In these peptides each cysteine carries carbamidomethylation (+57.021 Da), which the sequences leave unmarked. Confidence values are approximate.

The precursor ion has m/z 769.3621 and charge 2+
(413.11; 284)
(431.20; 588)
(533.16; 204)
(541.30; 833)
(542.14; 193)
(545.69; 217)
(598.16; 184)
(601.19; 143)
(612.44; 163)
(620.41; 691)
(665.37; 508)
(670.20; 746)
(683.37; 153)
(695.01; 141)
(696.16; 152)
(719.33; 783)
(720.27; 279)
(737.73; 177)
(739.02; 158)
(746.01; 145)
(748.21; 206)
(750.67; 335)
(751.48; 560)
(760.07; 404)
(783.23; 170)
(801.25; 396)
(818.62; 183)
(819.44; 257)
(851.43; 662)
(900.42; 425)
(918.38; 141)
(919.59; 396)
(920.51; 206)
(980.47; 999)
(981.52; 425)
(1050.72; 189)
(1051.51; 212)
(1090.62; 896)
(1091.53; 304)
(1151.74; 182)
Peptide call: EAGETMTVVSEQTR, confident, 99%
Elemental formula: C61H104N18O26S
Theoretical neutral mass: 1536.7090 Da
Mass error: +0.4 ppm
Explained intensity: 29%
Backbone bonds with an ion: 7 of 13
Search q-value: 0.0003
Protein: Triosephosphate isomerase (KP509_36G063900, A0A8T2QCD5)
Residues: 136-149
Stretches of unproven order: E1-E4, E11-R14
Interpreted peaks: 533.16 is y4, 620.41 is y5, 719.33 is y6, 818.62 is y7, 919.59 is y8, 1050.72 is y9, 1151.74 is y10, 819.44 is b8, 918.38 is b9, 601.19 is b6-H2O, 900.42 is b9-H2O, 760.07 is parent-H2O++, 920.51 is y8 iso1

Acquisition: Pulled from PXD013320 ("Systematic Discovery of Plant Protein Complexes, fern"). Sample origin: Ceratopteris richardii. The sample: run type: fraction series; material: frond extract; extract: native extract, size exclusion chromatography. Digested with trypsin. Instrument: Orbitrap Fusion. The fragment scans are low resolution (about ±0.5 m/z).